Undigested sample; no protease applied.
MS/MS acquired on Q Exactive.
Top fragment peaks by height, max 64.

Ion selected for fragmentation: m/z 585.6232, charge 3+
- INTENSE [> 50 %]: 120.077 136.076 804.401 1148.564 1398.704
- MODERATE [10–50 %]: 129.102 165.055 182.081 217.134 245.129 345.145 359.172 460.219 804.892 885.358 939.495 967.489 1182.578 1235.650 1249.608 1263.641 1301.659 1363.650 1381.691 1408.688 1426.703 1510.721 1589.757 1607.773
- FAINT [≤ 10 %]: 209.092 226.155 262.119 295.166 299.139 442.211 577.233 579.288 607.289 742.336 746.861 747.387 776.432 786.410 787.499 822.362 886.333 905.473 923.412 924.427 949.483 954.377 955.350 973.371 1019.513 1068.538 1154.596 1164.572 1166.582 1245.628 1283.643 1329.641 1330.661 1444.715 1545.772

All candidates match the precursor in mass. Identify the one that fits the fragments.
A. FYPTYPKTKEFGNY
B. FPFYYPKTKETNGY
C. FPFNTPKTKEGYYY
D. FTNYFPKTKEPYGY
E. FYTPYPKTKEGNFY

C
Per candidate, the matched b and y ions number 4 for A, 7 for B, 11 for C, 3 for D and 5 for E.

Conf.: high
What each peak is: y1 = 182.081 | y2 = 345.145 | y6 = 822.362 | y7 = 923.412 | y9 = 1148.564 | y10 = 1249.608 | y11 = 1363.650 | y12 = 1510.721 | y13 = 1607.773 | b2 = 245.129 | b5 = 607.289 | y12-H2O^2 = 746.861 | y13-H2O = 1589.757 | a2 = 217.134 | a5 = 579.288 | int PK = 226.155 | int FN = 262.119 | int PFN = 359.172 | int PFNT = 460.219 | imm. Y = 136.076